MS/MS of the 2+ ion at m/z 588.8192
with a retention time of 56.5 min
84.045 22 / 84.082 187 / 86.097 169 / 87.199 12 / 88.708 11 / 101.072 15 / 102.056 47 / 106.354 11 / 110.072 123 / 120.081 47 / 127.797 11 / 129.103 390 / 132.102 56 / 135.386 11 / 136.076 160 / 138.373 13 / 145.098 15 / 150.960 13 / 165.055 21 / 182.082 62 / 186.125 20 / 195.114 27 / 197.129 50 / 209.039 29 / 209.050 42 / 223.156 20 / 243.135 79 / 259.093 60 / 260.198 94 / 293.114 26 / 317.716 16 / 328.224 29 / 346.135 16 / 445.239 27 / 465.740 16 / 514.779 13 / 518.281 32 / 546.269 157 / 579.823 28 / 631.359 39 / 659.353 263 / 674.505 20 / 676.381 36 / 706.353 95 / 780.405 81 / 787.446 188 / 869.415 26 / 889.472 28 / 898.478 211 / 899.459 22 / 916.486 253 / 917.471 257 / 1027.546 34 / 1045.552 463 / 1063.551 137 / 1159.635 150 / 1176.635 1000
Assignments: 132.102 (y1); 518.281 (y4); 631.359 (y5); 1063.551 (y8); 546.269 (b4); 659.353 (b5); 787.446 (b6); 916.486 (b7); 1045.552 (b8); 243.135 (y2-H2O); 898.478 (b7-H2O); 899.459 (b7-NH3); 579.823 (prec-H2O++); 84.045 (Imm-E-H2O); 84.082 (Imm-K-NH3); 86.097 (Imm-L/I); 102.056 (Imm-E)
Best match: LREM[+15.9949]LKEEL
Probability: 55%
Alternative assignments: RYPEIKEEL, probability 40%
The evidence is split between these peptides.
Neutral mass: 1175.624 Da

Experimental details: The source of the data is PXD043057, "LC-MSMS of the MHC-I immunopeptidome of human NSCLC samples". The biological material was derived from Homo sapiens. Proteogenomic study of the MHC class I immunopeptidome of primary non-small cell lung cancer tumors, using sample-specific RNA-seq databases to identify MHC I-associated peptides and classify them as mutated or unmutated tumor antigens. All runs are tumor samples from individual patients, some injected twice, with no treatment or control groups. Conditions of this sample: material: lung tumor tissue; clinical group: non-small cell lung carcinoma; extract: MHC class I immunoprecipitation (W6/32), eluted peptides. The peptides went into the measurement without being digested by a protease. MS used: orbitrap.